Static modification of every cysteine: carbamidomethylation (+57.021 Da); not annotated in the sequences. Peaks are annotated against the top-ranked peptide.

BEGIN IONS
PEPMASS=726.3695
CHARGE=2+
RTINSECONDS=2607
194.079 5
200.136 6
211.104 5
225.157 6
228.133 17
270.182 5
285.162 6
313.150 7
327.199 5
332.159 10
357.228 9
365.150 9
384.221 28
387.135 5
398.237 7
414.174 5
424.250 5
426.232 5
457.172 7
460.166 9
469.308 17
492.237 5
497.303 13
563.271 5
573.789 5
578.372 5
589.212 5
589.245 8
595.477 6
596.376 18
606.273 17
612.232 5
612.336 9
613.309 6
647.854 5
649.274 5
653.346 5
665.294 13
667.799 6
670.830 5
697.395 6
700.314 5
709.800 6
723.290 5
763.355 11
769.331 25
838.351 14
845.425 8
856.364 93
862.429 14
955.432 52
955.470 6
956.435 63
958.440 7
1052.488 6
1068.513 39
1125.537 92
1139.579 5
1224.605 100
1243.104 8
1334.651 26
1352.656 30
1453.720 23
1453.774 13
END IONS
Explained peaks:
- 606.27: y5
- 769.33: y6 +Y
- 856.36: y7 +S
- 955.43: y8 +V
- 1068.51: y9 +I
- 1125.54: y10 +G
- 563.27: y10++
- 1224.61: y11 +V
- 1352.66: y12 +Q
- 228.13: b2 +VQ
- 327.20: b3 +V
- 384.22: b4 +G
- 497.30: b5 +I
- 596.38: b6 +V
- 589.25: y5-NH3
- 838.35: y7-H2O
- 1334.65: y12-H2O
- 211.10: b2-NH3
- 200.14: a2
- 469.31: a5
- 270.18: internal VGI
- 398.24: internal QVGI
- 460.17: internal NEES
- 956.44: y8 M+1
Match: VQVGIVSYNEESK
Probability correct: 99%
Calculated mass: 1450.7304 Da; Error: -4.1 ppm; Share of listed intensity explained: 70%; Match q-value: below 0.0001; Precursor neutral mass: 1450.724 Da

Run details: enzyme=trypsin. Spectra from timsTOF Pro.